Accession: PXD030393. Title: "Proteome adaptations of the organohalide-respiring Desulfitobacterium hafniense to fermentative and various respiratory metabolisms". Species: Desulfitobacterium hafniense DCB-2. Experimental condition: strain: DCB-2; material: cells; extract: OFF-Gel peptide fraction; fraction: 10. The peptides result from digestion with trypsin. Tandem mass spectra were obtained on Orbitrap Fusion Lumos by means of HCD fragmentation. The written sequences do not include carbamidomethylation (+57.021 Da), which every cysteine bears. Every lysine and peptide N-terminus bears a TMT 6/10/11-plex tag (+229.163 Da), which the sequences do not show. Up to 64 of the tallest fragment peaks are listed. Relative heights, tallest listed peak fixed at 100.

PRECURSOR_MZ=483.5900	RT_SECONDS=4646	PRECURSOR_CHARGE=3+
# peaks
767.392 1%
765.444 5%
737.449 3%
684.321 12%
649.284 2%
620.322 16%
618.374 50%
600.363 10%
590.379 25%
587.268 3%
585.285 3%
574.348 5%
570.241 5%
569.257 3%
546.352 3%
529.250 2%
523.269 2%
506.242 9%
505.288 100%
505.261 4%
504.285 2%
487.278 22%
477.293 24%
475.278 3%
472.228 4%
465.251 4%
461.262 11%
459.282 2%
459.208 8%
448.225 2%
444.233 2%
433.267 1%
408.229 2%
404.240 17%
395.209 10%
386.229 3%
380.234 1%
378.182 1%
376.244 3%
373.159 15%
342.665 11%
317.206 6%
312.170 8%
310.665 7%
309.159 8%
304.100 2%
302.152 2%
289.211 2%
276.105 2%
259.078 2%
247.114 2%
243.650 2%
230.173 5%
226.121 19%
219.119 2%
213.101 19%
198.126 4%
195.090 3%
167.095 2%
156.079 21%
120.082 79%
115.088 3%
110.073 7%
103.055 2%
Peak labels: 156.079 [y1]; 213.101 [y2]; 312.170 [y3]; 459.208 [y4]; 587.268 [y5]; 684.321 [y6]; 342.665 [y6 2+]; 523.269 [y9 2+]; 317.206 [b1]; 404.240 [b2]; 505.288 [b3]; 618.374 [b4]; 765.444 [b5]; 195.090 [y2-H2O]; 395.209 [y4-CH4SO]; 570.241 [y5-NH3]; 620.322 [y6-CH4SO]; 310.665 [y6-CH4SO 2+]; 767.392 [y7-CH4SO]; 386.229 [b2-H2O]; 487.278 [b3-H2O]; 600.363 [b4-H2O]; 289.211 [a1]; 376.244 [a2]; 477.293 [a3]; 590.379 [a4]; 737.449 [a5]; 198.126 [int PQ-CO]; 219.119 [int M(+15.99)V-CO]; 226.121 [int PQ]; 247.114 [int M(+15.99)V]; 276.105 [int QM(+15.99)]; 373.159 [int PQM(+15.99)]; 472.228 [int PQM(+15.99)V]; 529.250 [int PQM(+15.99)VG]; 110.073 [Imm-H]; 120.082 [Imm-F]; 230.173 [whole tag]
Plausible peptides:
1) SSTIFPQM(+15.99)VGH [almost certain]
Mods: oxidation on M8 | Chemical formula: C61[13C]4H102N15[15N]O19S | Theoretical neutral mass: 1447.7332 Da | Mass error: +10.3 ppm | Backbone bonds with an ion: 10 of 10 | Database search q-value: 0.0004 | Protein: Small ribosomal subunit protein uS19 (rpsS, B8G1X0) | Position in protein: 37-47 | Species: Desulfitobacterium hafniense | Order not fixed by the main ion series: none